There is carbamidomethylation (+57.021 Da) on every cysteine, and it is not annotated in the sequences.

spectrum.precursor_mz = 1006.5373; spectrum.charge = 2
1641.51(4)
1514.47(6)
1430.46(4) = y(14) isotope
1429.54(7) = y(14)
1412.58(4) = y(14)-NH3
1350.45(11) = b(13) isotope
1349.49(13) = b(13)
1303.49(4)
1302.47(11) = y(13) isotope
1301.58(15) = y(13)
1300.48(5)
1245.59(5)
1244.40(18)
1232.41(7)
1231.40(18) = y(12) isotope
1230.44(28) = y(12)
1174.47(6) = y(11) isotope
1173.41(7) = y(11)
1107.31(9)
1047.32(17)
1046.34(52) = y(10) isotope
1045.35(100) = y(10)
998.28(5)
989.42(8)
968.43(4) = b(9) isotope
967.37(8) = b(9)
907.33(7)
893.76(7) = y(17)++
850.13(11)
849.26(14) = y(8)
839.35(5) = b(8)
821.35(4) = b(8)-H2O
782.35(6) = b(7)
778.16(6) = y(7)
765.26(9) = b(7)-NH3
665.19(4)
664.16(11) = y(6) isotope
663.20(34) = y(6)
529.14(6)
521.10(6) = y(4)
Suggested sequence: LLNLEQAGKPVADAASMQR [99%]
Mods: none | Calculated mass: 2011.0521 Da | Precursor mass error: +4.0 ppm | Cleavages seen: 10 of 18 | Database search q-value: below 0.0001 | Species: Escherichia coli | Neutral mass: 2011.060 Da

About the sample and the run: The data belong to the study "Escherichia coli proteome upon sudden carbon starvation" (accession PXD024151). The sample derives from Escherichia coli. Recorded for this sample: material: cells. Proteolysis: trypsin. Fragmentation: CID; instrument: LTQ Orbitrap Elite. Fragment tolerance: 0.5 m/z.